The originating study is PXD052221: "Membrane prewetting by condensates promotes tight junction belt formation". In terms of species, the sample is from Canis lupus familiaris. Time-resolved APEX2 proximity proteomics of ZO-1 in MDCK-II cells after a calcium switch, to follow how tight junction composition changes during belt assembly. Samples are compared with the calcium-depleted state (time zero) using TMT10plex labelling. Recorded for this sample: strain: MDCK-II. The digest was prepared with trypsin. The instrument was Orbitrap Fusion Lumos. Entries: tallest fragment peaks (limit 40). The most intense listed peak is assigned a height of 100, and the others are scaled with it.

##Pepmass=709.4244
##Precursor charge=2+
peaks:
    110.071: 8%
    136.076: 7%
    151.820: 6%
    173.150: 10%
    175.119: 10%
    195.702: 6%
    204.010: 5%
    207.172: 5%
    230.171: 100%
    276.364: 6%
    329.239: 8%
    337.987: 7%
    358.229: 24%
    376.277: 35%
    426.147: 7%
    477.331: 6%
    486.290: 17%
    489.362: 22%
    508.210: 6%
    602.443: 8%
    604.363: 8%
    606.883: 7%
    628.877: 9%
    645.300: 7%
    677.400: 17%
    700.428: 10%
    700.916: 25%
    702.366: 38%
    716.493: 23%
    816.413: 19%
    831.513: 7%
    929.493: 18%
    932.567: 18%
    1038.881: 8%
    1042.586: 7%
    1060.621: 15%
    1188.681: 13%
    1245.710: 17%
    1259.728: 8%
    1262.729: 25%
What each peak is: tag ion 230.171, b4 702.366, y1 376.277, prec-17^2 700.916, b1 358.229, y4 716.493, y2 489.362, b5 816.413, y6 932.567, b6 929.493, b2 486.290, y7 1060.621, prec-18^2 700.428, y3 602.443, b7 1042.586, y5 831.513
First choice: [+229.1629]-QQTDNLLK[+229.1629] (near certain, 99%)
Mods: a TMT 6/10/11-plex tag on the N-terminus and a TMT 6/10/11-plex tag on K8; Chemical formula: C56[13C]8H110N14[15N]2O19; Precursor error: +0.0 ppm; Explained intensity: 64%; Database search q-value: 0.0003; Organism: Canis lupus; Neutral mass: 1416.834 Da